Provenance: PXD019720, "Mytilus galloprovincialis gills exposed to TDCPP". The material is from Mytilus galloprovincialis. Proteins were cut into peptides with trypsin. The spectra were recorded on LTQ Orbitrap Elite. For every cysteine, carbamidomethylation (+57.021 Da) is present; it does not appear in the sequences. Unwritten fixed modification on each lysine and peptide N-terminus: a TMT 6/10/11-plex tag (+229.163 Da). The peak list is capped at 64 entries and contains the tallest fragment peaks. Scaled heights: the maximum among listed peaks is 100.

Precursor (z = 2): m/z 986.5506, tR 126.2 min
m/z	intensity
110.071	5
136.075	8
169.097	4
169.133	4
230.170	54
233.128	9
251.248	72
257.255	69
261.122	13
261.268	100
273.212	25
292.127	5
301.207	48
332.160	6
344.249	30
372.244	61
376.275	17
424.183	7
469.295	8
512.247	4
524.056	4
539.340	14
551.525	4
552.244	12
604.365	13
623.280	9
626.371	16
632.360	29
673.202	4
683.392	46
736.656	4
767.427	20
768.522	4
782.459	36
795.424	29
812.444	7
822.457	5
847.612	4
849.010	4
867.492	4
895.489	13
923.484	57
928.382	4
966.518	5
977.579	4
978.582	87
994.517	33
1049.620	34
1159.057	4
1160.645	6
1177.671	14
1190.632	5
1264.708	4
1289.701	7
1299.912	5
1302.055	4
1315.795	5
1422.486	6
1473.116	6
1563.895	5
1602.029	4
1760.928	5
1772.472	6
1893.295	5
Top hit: AAPYYQAPVVGSYK
Probability correct: 99%
Runners-up: -
Mods: only the fixed ones; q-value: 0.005; Protein's organism: Mytilus galloprovincialis; Measured neutral mass: 1971.087 Da; Termini: one end was not made by the enzyme; Stretches of unproven order: P8-V9
Matched peaks: 136.075 imm Y | 169.097 int(AP) | 230.170 tag ion | 233.128 int(PY-CO) | 261.122 int(PY) | 273.212 a1 | 292.127 int(YQ) | 301.207 b1 | 332.160 int(APY) | 344.249 a2 | 372.244 b2 | 376.275 y1 | 424.183 int(PYY) | 469.295 b3 | 539.340 y2 | 552.244 int(PYYQ) | 604.365 a4 | 623.280 int(PYYQA) | 626.371 y3 | 632.360 b4 | 683.392 y4 | 767.427 a5 | 782.459 y5 | 795.424 b5 | 895.489 a6 | 923.484 b6 | 966.518 a7 | 978.582 y7 | 994.517 b7 | 1049.620 y8 | 1160.645 y9-NH3 | 1177.671 y9 | 1190.632 b9 | 1289.701 b10